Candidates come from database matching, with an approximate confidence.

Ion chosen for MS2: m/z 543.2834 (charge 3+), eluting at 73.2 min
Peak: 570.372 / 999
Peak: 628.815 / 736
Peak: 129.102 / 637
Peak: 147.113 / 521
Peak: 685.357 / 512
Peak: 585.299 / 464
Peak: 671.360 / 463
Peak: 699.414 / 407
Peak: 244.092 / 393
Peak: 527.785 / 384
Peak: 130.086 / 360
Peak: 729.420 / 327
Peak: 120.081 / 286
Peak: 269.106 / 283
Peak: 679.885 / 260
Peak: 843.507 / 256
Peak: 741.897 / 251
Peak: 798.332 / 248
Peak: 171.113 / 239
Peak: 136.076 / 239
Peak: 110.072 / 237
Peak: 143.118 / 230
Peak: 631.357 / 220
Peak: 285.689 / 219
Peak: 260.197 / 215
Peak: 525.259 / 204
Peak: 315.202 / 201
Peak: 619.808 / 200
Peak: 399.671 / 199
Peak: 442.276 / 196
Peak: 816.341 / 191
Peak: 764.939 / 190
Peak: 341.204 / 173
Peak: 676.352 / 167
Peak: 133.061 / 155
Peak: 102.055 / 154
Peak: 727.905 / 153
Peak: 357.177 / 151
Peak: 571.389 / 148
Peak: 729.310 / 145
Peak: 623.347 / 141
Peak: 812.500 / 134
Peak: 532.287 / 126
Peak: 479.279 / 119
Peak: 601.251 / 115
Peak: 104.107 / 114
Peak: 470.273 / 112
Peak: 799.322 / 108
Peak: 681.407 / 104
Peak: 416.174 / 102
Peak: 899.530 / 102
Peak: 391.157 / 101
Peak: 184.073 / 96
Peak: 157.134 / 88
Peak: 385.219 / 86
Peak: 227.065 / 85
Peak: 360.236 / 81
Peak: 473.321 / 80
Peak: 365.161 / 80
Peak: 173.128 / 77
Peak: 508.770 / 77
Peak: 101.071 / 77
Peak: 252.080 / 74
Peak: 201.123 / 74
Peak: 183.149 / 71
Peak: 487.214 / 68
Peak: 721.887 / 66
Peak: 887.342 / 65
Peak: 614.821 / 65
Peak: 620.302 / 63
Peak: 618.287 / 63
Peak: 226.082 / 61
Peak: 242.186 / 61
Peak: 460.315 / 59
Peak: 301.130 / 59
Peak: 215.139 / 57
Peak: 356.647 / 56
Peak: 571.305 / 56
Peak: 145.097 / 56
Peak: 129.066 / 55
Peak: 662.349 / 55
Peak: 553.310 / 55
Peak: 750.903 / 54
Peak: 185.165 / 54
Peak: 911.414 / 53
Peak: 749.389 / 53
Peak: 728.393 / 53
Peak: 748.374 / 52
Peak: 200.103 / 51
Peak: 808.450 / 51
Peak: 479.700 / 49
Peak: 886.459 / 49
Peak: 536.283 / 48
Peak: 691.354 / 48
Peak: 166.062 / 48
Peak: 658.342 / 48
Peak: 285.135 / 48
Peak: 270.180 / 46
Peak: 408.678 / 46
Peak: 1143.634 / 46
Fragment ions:
y(1)	147.113
y(3)	360.236
y(4)	473.321
y(5)	570.372
y(5)++	285.689
y(6)	699.414
y(7)	812.500
y(8)	899.530
b(2)	269.106
b(3)	416.174
b(4)	487.214
b(5)	601.251
b(5)++	301.130
b(6)	729.310
b(6)++	365.161
b(7)	816.341
b(7)++	408.678
y(1)-H2O	129.102
y(1)-NH3	130.086
y(6)-H2O	681.407
y(6)-H2O++	341.204
y(12)-H2O++	671.360
b(6)-NH3++	356.647
b(7)-H2O	798.332
b(7)-NH3	799.322
b(7)-H2O++	399.671
b(8)-H2O	911.414
imm Q	101.071
imm E	102.055
imm H	110.072
imm F	120.081
Sequence: MHFANQSIEPLGRK (almost certain, 99%)
Theoretical neutral mass: 1626.8300 Da
Precursor error: -1.0 ppm
Explained intensity: 41%
Source protein: Cilia- and flagella-associated protein 36 (CFAP36, Q96G28)
Measured neutral mass: 1626.828 Da
Looks chimeric with: DQLVVFHTK (2+, m/z 543.80): b(2) 244.092, b(3) 357.177, y(3) 385.219, y(4) 532.287, y(5) 631.357, y(7) 843.507

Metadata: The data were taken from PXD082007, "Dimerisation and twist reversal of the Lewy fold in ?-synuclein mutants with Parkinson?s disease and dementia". organism=Homo sapiens. Recorded for this sample: material: brain; extract: sarkosyl-insoluble fraction; clinical group: Parkinson's disease; method: label-free LC-MS/MS, Q Exactive Plus. Proteins were cut into peptides with trypsin. Note that fragmentation was by HCD.